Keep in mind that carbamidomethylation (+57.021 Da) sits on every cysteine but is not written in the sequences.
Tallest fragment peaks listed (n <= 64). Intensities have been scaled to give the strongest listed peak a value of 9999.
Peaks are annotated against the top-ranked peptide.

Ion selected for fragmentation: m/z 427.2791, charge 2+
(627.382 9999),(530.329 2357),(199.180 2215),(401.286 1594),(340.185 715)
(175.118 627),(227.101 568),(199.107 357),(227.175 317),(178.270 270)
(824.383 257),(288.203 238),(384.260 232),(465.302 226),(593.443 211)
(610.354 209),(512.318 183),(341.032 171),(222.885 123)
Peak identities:
| m/z | ion |
|---|---|
| 175.118 | y1 +R |
| 288.203 | y2 +L |
| 401.286 | y3 +L |
| 530.329 | y4 +E |
| 627.382 | y5 +P |
| 227.175 | b2 +II |
| 384.260 | y3-NH3 |
| 512.318 | y4-H2O |
| 610.354 | y5-NH3 |
| 199.180 | a2 |
| 199.107 | internal PE-CO |
| 227.101 | internal PE |
| 340.185 | internal IPE |
Interpretation: IIPELLR
Probability correct: 98%
Molecular formula: C40H72N10O10 | Calculated mass: 852.5433 Da | Backbone bonds with an ion: 5 of 6 | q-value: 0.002 | Neutral mass: 852.544 Da | Residues the ladder does not order: none

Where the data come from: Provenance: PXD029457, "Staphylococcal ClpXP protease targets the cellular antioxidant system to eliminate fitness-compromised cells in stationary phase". The analysed material came from Staphylococcus aureus. The study asks how Staphylococcus aureus maintains population fitness in stationary phase after growth with excess glucose, proposing that acetate-induced protein damage triggers ClpXP-dependent cell death by degrading antioxidant capacity. Proteomes of a clpP mutant and wild type were compared in stationary phase, with three biological replicates per group. Protease used: trypsin. MS instrument: Orbitrap Fusion Lumos.